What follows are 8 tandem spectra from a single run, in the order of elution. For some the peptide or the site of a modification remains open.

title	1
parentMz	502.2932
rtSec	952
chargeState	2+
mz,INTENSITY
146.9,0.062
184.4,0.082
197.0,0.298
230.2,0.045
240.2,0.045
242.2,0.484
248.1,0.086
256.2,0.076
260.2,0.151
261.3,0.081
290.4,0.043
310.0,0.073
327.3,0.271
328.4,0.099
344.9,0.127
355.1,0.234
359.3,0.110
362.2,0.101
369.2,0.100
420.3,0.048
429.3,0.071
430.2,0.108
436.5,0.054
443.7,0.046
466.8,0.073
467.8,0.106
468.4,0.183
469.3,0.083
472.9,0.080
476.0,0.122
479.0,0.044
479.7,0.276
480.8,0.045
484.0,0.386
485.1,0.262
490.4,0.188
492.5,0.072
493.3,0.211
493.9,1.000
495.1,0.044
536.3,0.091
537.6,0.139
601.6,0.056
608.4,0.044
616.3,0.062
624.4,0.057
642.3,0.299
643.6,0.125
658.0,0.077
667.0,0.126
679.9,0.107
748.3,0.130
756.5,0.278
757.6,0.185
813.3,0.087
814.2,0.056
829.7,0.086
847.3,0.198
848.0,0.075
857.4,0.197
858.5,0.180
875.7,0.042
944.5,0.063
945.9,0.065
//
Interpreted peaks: 146.9 [y1 +K], 248.1 [y2 +T], 362.2 [y3 +N], 536.3 [y4 +C[+71.0371]], 748.3 [y6 +IV], 847.3 [y7 +V], 256.2 [b2 +RV], 369.2 [b3 +I], 468.4 [b4 +V], 642.3 [b5 +C[+71.0371]], 756.5 [b6 +N], 857.4 [b7 +T], 230.2 [y2-H2O], 624.4 [b5-H2O], 493.3 [prec-H2O^2+]
Match: RVIVC[+71.0371]NTK
Confidence in the match: fairly high, 90%
Taxon: Homo sapiens | Neutral mass: 1002.572 Da

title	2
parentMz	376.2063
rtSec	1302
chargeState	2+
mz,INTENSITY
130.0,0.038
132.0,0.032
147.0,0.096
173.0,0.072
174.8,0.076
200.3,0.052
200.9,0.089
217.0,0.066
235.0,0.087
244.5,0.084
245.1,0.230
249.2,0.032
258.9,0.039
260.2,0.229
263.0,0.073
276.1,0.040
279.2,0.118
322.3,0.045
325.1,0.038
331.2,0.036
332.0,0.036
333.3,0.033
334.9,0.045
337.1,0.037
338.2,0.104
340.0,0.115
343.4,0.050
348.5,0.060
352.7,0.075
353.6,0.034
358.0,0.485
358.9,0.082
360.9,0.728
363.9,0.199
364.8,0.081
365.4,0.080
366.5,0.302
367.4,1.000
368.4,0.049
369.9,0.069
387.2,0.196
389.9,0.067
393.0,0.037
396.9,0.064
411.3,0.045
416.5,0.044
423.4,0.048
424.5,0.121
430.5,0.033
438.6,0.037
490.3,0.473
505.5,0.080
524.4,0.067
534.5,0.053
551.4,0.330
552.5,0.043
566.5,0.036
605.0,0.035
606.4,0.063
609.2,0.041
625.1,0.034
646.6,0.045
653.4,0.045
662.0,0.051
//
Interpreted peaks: none made
Match: not identified
Neutral mass: 750.398 Da

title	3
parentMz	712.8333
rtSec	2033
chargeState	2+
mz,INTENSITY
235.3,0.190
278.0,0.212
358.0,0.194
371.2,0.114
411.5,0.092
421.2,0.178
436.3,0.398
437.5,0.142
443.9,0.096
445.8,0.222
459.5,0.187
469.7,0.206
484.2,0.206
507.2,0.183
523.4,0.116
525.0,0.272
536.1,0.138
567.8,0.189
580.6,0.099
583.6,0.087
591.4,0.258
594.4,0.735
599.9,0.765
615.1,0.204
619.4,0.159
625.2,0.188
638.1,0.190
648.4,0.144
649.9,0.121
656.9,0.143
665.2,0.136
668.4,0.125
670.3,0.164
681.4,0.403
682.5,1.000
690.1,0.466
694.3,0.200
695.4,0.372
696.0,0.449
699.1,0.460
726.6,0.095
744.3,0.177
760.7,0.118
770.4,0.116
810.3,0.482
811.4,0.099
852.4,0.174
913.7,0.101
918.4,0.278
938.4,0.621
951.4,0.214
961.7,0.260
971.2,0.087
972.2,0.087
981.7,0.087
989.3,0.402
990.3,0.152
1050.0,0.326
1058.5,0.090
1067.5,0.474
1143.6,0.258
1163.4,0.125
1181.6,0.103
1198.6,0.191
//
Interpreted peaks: 436.3 [y3 +C[+71.0371]SR], 507.2 [y4 +A], 594.4 [y5 +S], 681.4 [y6 +S], 810.3 [y7 +E], 938.4 [y8 +Q], 469.7 [y8^2+], 1067.5 [y9 +E], 1198.6 [y10 +M], 599.9 [y10^2+], 615.1 [b5], 744.3 [b6 +E], 918.4 [b8 +SS], 989.3 [b9 +A], 1163.4 [b10 +C[+71.0371]], 811.4 [y7 isotope], 990.3 [b9 isotope]
Match: LLMEQESSAC[+71.0371]SR
Confidence in the match: fairly high, 90%
Taxon: Homo sapiens | Neutral mass: 1423.652 Da

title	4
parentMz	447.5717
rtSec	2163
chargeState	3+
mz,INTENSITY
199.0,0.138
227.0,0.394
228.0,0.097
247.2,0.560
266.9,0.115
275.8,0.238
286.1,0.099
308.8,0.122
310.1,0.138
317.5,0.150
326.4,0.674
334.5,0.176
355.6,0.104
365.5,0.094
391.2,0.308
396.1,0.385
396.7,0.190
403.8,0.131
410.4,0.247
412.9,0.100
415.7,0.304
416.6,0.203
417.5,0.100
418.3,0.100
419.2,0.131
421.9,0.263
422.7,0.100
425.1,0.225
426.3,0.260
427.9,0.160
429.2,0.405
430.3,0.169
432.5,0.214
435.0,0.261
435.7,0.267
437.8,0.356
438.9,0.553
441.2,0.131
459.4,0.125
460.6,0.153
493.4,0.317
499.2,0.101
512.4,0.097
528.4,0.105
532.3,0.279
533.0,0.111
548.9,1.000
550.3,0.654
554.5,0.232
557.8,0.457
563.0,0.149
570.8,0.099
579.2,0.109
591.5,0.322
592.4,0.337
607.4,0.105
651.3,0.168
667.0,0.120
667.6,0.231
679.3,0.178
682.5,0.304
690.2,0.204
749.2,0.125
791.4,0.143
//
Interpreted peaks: 493.4 [y4], 247.2 [y4^2+], 550.3 [y5 +G], 651.3 [y6 +T], 326.4 [y6^2+], 557.8 [y11^2+], 591.5 [b6], 791.4 [b8 +VT], 396.1 [b8^2+], 425.1 [b9^2+ +G], 460.6 [b10^2+ +A], 532.3 [y5-H2O], 429.2 [b4-H2O], 415.7 [b9-H2O^2+]
Match: IIYGGSVTGATC[+71.0371]K
Confidence in the match: fairly high, 90%
Taxon: Homo sapiens | Neutral mass: 1339.693 Da

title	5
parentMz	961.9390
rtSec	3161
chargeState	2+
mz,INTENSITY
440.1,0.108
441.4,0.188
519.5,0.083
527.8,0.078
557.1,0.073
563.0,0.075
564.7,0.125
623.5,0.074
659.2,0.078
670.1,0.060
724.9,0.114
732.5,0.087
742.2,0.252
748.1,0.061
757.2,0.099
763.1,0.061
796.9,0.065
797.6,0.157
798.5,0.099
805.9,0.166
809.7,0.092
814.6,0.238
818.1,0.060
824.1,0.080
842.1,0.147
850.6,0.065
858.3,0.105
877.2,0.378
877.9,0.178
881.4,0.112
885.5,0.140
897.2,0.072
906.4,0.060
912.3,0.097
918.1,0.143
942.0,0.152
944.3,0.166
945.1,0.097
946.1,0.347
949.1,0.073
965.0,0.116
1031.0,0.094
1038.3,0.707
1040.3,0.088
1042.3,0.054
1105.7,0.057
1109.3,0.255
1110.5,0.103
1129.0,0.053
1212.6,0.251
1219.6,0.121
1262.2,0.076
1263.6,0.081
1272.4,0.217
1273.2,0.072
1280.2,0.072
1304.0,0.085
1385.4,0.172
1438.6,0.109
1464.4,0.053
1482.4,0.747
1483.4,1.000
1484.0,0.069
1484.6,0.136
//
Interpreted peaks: 818.1 [y6], 1038.3 [y8 +GY], 1109.3 [y9 +A], 1272.4 [y10 +Y], 1385.4 [y11 +L], 1482.4 [y12 +P], 805.9 [y13^2+ +Q], 877.2 [y15^2+ +AA], 441.4 [b5], 814.6 [b8 +PLY], 885.5 [b9 +A], 1105.7 [b11 +GY], 1464.4 [y12-H2O], 796.9 [y13-H2O^2+], 623.5 [a7], 1110.5 [y9 isotope]
Match: GIAAQPLYAGYC[+71.0371]NHENM
Confidence in the match: fairly high, 90%
Taxon: Homo sapiens | Neutral mass: 1921.863 Da

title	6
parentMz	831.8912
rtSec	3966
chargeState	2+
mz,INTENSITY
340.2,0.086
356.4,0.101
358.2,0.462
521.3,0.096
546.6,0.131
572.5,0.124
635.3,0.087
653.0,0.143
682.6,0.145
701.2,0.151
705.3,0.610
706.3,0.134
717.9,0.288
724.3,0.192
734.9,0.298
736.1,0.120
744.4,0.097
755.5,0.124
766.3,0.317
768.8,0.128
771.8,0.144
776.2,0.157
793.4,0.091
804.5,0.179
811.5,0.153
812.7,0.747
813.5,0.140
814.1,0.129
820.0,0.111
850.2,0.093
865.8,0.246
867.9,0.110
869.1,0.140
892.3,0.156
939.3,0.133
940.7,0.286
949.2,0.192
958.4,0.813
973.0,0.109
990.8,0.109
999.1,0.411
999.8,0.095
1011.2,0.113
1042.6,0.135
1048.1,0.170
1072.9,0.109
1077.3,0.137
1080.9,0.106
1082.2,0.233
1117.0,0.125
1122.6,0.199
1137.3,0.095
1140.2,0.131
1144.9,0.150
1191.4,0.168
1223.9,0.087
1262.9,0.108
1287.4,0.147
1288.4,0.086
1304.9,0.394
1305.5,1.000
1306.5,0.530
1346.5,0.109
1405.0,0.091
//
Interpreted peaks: 358.2 [y3 +PEI], 521.3 [y4 +Y], 705.3 [y6 +PS], 939.3 [y8 +SF], 724.3 [b7], 811.5 [b8 +S], 958.4 [b9 +F], 1305.5 [b12 +PSY], 766.3 [b14^2+ +PE], 340.2 [y3-H2O], 635.3 [b6-H2O], 793.4 [b8-H2O], 1306.5 [b12 isotope]
Match: GNHC[+71.0371]GIASFPSYPEI
Confidence in the match: fairly high, 90%
Taxon: Homo sapiens | Neutral mass: 1661.768 Da

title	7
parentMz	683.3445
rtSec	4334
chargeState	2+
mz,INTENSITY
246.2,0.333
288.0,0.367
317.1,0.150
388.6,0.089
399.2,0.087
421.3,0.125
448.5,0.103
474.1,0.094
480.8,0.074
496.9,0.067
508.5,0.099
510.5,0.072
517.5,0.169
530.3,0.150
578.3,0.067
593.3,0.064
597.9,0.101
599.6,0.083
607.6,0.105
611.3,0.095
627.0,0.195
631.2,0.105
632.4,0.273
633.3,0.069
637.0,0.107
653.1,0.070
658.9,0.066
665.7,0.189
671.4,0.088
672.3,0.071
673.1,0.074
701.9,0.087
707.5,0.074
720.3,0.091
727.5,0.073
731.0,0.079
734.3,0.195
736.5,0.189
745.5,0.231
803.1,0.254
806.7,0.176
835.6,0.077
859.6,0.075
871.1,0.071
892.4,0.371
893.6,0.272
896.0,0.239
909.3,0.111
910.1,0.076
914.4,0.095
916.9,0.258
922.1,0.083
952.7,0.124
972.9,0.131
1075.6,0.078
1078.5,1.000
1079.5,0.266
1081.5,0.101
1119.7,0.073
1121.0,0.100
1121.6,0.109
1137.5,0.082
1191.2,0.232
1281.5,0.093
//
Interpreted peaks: 246.2 [y2 +AR], 317.1 [y3 +A], 632.4 [y6 +DEA], 745.5 [y7 +L], 892.4 [y8 +F], 1078.5 [y9 +W], 627.0 [y10^2+ +C[+71.0371]], 288.0 [b2 +LC[+71.0371]], 474.1 [b3 +W], 734.3 [b5 +FL], 727.5 [y7-H2O], 593.3 [a4], 633.3 [y6 isotope], 893.6 [y8 isotope], 1079.5 [y9 isotope]
Match: LC[+71.0371]WFLDEAAAR
Confidence in the match: fairly high, 90%
Taxon: Homo sapiens | Neutral mass: 1364.674 Da

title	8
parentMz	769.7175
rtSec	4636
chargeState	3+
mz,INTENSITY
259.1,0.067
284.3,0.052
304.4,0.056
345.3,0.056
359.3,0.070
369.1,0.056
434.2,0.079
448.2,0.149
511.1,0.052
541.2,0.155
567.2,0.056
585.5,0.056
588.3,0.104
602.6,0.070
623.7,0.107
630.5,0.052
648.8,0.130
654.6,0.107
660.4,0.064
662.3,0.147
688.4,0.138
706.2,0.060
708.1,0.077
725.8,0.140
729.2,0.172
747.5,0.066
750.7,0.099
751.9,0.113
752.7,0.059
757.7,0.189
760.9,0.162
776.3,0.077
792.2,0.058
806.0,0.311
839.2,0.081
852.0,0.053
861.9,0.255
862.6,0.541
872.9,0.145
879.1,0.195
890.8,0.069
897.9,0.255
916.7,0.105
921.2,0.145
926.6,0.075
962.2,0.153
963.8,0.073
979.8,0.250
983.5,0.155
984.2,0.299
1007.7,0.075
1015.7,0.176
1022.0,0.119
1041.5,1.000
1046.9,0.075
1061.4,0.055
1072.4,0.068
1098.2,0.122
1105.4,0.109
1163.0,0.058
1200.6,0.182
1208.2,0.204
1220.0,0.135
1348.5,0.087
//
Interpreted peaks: 1041.5 [y10], 1098.2 [y11 +G], 862.6 [y19^2+], 839.2 [y7-NH3], 760.9 [y17-H2O^2+], 879.1 [b9-H2O], 662.3 [y14^2+ or b15^2+], 984.2 [b10 or y9]
Match: EPGWLGEGASPGAGGGAPLQEELK
Confidence in the match: fairly high, 85%
Also possible: something else (very low, 15%)
Modified residues: none | Monoisotopic mass: 2306.1179 Da | Bonds covered: 3 of 23 | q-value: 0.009 | Taxon: Homo sapiens | Neutral mass: 2306.131 Da

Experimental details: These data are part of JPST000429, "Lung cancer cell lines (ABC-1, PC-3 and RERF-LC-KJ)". The sample analysed here came from Homo sapiens. Conditions of this sample: strain: ABC-1; material: cells; health: lung adenocarcinoma. Digest: trypsin. The mass spectrometer used was LTQ Orbitrap, with CID as the fragmentation method. Fragment masses are of low resolution, good to about 0.5 m/z.